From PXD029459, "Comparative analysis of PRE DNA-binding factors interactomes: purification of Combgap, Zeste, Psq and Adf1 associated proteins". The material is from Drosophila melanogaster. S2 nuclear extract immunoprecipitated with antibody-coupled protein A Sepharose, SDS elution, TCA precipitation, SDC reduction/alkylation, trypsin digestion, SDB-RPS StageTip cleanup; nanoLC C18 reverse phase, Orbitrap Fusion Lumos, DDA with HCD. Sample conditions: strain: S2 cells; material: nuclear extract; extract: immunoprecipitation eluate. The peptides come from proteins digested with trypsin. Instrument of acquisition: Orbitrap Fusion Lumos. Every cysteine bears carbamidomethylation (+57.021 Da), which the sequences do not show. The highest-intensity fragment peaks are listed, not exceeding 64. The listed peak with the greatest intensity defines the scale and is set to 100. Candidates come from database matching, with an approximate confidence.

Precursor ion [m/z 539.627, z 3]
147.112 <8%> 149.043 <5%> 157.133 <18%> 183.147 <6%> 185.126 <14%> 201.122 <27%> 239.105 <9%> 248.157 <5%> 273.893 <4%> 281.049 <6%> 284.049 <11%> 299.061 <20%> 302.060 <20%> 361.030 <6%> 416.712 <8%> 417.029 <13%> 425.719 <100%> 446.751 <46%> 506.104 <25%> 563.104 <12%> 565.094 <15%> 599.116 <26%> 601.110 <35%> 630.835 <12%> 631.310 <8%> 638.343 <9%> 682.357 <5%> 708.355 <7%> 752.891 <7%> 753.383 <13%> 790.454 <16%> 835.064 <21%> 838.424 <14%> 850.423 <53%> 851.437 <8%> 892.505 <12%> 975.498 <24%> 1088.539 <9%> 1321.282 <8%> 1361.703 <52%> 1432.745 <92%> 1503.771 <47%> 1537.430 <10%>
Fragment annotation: 147.112 = y1 | 248.157 = y2 | 838.424 = y7 | 975.498 = y8 | 630.835 = y11(2+) | 1361.703 = y12 | 1432.745 = y13 | 1503.771 = y14 | 185.126 = b2 | 708.355 = y13-17(2+) | 157.133 = a2
Best hit: LAATTALHNSLEFTK
Match probability: 0.99
Chemical formula: C72H117N19O23 | Cleavages seen: 8 of 14 | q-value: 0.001 | Protein match: Importin subunit beta (Fs(2)Ket, O18388) | Observed mass: 1615.859 Da | Order taken from the database: T5-L7, N9-F13